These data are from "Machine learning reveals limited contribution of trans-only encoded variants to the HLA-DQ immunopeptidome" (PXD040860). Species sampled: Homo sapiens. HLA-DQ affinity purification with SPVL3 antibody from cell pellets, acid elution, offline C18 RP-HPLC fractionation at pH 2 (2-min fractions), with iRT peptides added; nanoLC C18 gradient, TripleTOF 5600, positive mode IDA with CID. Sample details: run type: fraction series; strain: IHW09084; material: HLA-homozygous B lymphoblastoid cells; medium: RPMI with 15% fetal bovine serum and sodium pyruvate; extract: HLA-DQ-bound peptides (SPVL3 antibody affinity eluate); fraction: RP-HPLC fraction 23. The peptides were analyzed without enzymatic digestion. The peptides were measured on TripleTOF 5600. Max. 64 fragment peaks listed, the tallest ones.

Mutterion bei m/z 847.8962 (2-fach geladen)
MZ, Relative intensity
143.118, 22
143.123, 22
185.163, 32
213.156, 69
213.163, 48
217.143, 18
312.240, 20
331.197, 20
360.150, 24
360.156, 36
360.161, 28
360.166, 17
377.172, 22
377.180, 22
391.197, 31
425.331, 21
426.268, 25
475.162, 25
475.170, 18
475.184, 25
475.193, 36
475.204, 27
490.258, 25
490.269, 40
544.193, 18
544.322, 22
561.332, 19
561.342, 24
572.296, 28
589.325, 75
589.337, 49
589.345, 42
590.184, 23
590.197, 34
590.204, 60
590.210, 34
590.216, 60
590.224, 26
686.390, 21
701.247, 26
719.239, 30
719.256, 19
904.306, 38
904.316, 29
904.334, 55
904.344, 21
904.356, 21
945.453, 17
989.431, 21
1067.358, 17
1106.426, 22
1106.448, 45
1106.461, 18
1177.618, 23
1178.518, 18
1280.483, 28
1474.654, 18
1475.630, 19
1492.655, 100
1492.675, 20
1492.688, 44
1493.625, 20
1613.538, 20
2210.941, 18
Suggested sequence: LVVNYPFDDDEQGLA, probability 0.90
Modifications: none
Calculated monoisotopic mass: 1693.7835 Da
Explained intensity: 19%
Bonds covered: 6 of 14
Residues the ladder does not order: L1-V2, V3-N4, F7-D10, E11-G13, L14-A15
Fragment assignments: 185.16 a2+, 213.16 b2+, 426.27 b4+, 561.34 a5+, 589.34 b5+, 686.39 b6+, 1106.46 y10+, 1178.52 b10+, 1474.65 b13-H2O+, 1475.63 b13-NH3+, 1492.66 b13+